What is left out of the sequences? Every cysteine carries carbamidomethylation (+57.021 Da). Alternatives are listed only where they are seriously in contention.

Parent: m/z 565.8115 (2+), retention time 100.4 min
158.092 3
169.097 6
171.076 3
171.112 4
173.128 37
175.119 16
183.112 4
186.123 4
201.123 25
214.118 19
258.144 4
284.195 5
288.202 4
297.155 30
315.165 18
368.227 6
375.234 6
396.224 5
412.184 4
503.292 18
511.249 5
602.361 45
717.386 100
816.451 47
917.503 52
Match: GGVTVDVQSLR
Assignment confidence: 0.99
Other possibilities: none close
Elemental formula: C47H83N15O17; Monoisotopic mass: 1129.6091 Da; Mass error: -0.6 ppm; Share of listed intensity explained: 94%; Observed mass: 1129.608 Da; Order not fixed by the main ion series: G1-V3
Identified fragments: y1-NH3 (158.092), internal-VT-CO (173.128), y1 (175.119), internal-VT-H2O (183.112), a3 (186.123), internal-VT (201.123), b3 (214.118), internal-GVT (258.144), y2 (288.202), b4-H2O (297.155), b4 (315.165), y3 (375.234), b5-H2O (396.224), y4 (503.292), b6-H2O (511.249), y5 (602.361), y6 (717.386), y7 (816.451), y8 (917.503)

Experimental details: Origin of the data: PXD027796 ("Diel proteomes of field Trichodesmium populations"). Sample conditions: organism: Trichodesmium; material: colonies of mixed morphology; setting: open ocean surface, subtropical Atlantic; extract: SDS protein extract, tryptic digest. The proteins had been digested by trypsin. Instrument: Q Exactive HF.